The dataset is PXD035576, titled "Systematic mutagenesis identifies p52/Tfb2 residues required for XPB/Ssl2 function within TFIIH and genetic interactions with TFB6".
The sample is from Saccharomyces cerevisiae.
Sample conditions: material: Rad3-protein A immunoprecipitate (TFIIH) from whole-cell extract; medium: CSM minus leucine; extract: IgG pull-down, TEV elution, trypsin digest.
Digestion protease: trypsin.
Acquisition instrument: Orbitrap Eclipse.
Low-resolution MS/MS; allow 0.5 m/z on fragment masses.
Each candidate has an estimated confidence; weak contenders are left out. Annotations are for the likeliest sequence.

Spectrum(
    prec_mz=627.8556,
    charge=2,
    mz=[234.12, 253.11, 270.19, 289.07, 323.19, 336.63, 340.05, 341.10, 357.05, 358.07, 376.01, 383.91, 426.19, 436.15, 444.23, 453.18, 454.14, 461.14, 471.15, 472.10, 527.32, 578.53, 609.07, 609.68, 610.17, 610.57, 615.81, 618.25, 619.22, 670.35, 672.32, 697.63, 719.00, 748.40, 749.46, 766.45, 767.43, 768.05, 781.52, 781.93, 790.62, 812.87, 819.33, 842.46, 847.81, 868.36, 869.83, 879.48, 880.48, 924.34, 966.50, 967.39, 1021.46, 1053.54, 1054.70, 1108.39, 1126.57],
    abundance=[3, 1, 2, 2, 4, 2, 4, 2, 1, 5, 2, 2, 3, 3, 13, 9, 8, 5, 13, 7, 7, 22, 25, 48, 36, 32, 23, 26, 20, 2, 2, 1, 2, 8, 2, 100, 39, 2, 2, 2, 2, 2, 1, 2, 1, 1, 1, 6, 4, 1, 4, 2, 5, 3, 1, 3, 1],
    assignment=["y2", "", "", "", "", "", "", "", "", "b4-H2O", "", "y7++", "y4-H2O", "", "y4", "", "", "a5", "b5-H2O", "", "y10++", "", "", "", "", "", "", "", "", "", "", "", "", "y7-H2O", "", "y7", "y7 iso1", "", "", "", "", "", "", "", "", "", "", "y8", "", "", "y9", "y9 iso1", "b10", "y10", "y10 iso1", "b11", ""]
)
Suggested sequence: SNSSLPPKPISK, probability 0.99
Modifications: none
Elemental formula: C55H95N15O18
Monoisotopic mass: 1253.6980 Da
Bonds covered: 7 of 11
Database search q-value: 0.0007
Organism: Saccharomyces cerevisiae
Measured neutral mass: 1253.697 Da
Residues the ladder does not order: S1-N2, P6-K8, P9-I10